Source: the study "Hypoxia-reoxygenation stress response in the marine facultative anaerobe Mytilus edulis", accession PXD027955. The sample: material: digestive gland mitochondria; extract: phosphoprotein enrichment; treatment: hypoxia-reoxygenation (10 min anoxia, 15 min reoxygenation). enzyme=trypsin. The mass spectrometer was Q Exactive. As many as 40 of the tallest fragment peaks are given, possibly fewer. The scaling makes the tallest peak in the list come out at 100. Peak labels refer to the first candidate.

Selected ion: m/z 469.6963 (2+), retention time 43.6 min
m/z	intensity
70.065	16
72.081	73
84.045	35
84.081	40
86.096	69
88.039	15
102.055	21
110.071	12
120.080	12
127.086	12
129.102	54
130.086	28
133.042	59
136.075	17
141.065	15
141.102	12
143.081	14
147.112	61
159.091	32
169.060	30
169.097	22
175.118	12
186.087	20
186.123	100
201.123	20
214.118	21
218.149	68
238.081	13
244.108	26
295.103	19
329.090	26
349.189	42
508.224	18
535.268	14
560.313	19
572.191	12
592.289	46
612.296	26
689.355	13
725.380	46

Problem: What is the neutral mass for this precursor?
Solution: The m/z less the proton mass (1.00728), all multiplied by 2, is 937.378 Da.

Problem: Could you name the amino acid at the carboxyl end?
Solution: Lysine, written K.

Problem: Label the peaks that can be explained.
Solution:
218.149 → y2
147.112 → y1
133.042 → Imm-C(cam)
129.102 → y1-H2O
592.289 → y5
349.189 → y3
84.081 → Imm-K-NH3
84.045 → Imm-E-H2O
159.091 → Imm-W
169.060 → b2-H2O
130.086 → y1-NH3
329.090 → b3-H2O
102.055 → a1
201.123 → y2-NH3
535.268 → y4
572.191 → b5-H2O

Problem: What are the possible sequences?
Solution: EGC[Carbamidomethyl]GWMAK
Certainty: 0.99

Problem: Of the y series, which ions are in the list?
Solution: y1, y2, y3, y4 and y5.